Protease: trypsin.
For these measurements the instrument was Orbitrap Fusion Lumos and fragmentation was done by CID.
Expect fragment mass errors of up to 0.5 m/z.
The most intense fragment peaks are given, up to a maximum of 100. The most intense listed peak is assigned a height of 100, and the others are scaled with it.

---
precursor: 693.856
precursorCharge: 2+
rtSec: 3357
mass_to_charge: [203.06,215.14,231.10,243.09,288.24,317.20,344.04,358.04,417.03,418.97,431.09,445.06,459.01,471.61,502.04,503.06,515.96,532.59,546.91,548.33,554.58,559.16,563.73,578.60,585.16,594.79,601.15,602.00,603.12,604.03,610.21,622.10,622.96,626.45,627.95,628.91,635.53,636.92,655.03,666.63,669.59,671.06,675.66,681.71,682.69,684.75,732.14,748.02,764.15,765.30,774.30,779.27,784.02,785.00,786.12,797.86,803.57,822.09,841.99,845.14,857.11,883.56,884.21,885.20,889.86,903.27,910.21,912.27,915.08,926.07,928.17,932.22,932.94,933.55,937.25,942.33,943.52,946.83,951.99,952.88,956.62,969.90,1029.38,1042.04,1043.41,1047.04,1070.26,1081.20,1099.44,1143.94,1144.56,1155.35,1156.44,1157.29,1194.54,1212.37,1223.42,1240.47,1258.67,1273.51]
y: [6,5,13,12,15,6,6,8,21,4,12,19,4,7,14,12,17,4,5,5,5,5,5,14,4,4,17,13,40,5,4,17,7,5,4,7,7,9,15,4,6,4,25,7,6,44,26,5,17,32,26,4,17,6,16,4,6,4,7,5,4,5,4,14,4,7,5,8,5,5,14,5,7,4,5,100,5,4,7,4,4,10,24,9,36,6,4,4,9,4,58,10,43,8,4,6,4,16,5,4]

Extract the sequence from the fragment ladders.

The precursor m/z of 693.856 at charge 2+ translates to a neutral mass of 1385.697 Da.

The y-ion series, read from the C-terminus, with a start of 19.018 (water plus a proton):
y2 288.24: +269.22 = a gap that fits L/I + R (order open)
y3 417.03: +128.79 = E
y4 515.96: +98.93 = V
y5 603.12: +87.16 = S
y6 732.14: +129.02 = E
y7 845.14: +113.00 = L/I
y8 942.33: +97.19 = P
y9 1029.38: +87.05 = S
y10 1144.56: +115.18 = D
y11 1273.51: +128.95 = E
Subtract the last y ion from the whole peptide (MH+): 113.19 = L/I

b ions in order from the N-terminus, measured from a proton (1.007):
b2 243.09: +242.08 = a gap that fits E + L/I, or K/Q + N (order open)
b3 358.04: +114.95 = D
b4 445.06: +87.02 = S
b6 655.03: +209.97 = a gap that fits L/I + P (order open)
b7 784.02: +128.99 = E
b? 1099.44: +315.42 = a gap that fits C(+125.05) + S, or E + W (order open)
b? 1212.37: +112.93 = L/I
From the last b ion up to MH+ less water: 156.32 = R

Match: IEDSPIESVEIR, calculated mass 1385.704 Da. The mass differences alone cannot distinguish L from I.

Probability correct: 0.99
Peak assignments: y8 942.33, y10 1144.56, precursor-18^2+ 684.75, y5 603.12, y6 732.14, y9 1029.38, y3 417.03, b4 445.06, b7 784.02, y4 515.96, b6 655.03, y2 288.24, b2 243.09, b10 1099.44, b3 358.04, b11 1212.37, b7 isotope 785.00, y8 isotope 943.52, y5 isotope 604.03, y7 845.14, y11 1273.51, y5-18 585.16